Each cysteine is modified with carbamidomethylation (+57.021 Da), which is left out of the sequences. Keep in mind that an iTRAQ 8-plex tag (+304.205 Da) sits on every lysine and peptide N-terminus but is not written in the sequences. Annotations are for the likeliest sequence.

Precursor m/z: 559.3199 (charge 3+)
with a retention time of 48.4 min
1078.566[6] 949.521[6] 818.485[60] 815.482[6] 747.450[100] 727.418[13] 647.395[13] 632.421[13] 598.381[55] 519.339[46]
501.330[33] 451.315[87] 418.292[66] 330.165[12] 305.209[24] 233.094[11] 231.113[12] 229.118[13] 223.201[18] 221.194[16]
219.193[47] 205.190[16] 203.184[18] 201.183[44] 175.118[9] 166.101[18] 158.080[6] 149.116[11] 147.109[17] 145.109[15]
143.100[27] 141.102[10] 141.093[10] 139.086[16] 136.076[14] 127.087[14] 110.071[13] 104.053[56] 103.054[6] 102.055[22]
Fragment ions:
451.32: y1
598.38: y2
727.42: y3
418.29: b1
519.34: b2
632.42: b3
747.45: b4
818.49: b5
949.52: b6
1078.57: b7
501.33: b2-H2O
229.12: internal ID
330.17: internal TID
102.06: immonium E
104.05: immonium M
305.21: intact tag
Plausible peptides:
  LTIDAMEFK (prob. 99%)
PTMs: only the fixed ones | Chemical formula: C62[13C]14H126N16[15N]2O21S | Calculated monoisotopic mass: 1674.9476 Da | Error: -5.8 ppm | Backbone bonds with an ion: 8 of 8 | From protein: Carnitine O-palmitoyltransferase 2, mitochondrial (A0A192ABE1) | Residues: 452-460 | Precursor neutral mass: 1674.938 Da

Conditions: Protease for the digest: trypsin. The measurements were made on Q Exactive.